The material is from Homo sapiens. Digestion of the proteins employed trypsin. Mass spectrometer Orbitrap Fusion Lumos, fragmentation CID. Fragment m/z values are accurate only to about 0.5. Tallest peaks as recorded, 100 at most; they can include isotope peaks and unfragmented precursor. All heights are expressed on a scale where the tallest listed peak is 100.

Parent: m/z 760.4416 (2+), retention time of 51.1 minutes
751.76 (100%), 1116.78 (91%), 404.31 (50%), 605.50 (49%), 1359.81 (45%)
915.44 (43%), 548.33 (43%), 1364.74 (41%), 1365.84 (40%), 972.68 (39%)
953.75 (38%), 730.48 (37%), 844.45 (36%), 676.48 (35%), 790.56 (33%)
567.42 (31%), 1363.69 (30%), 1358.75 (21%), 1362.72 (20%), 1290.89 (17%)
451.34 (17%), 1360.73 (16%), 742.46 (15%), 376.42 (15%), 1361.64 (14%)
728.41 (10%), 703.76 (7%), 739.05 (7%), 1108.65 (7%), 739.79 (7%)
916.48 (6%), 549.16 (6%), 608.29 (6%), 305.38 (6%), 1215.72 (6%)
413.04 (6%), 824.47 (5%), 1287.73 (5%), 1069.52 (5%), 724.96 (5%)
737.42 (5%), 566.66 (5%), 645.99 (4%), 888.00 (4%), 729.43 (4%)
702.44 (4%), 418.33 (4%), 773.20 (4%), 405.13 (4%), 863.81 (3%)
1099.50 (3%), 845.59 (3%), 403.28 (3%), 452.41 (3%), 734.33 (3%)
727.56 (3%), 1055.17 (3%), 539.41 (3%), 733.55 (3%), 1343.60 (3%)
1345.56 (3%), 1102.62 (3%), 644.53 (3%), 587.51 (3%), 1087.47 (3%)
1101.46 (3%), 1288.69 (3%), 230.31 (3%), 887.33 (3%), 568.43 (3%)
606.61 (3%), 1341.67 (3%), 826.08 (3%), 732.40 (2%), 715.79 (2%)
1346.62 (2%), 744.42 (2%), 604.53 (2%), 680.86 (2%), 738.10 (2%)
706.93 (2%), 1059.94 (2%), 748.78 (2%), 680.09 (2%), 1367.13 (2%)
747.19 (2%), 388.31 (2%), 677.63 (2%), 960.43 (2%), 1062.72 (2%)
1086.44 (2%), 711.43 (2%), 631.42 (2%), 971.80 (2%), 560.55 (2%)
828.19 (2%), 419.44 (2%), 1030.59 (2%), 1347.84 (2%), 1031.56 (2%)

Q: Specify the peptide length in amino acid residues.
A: Residues: 8.

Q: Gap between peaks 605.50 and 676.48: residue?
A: Difference 70.98, in line with alanine (A) (residue mass 71.04).

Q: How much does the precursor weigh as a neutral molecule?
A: Neutral mass: 1518.869 Da; formula: (m/z − 1.00728) × 2.

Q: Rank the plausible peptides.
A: {"[TMTpro]-VYYNAGPK[TMTpro]": "99%"}

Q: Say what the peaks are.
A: 376.42: a1+ | 404.31: b1+ | 405.13: b1+ M+1 | 451.34: y1+ | 452.41: y1+ M+1 | 539.41: a2+ | 548.33: y2+ | 549.16: y2+ M+1 | 567.42: b2+ | 568.43: b2+ M+1 | 587.51: y3-H2O+ | 605.50: y3+ | 606.61: y3+ M+1 | 676.48: y4+ | 677.63: y4+ M+1 | 702.44: a3+ | 730.48: b3+ | 751.76: precursor-H2O++ | 790.56: y5+ | 844.45: b4+ | 845.59: b4+ M+1 | 915.44: b5+ | 916.48: b5+ M+1 | 953.75: y6+ | 972.68: b6+ | 1116.78: y7+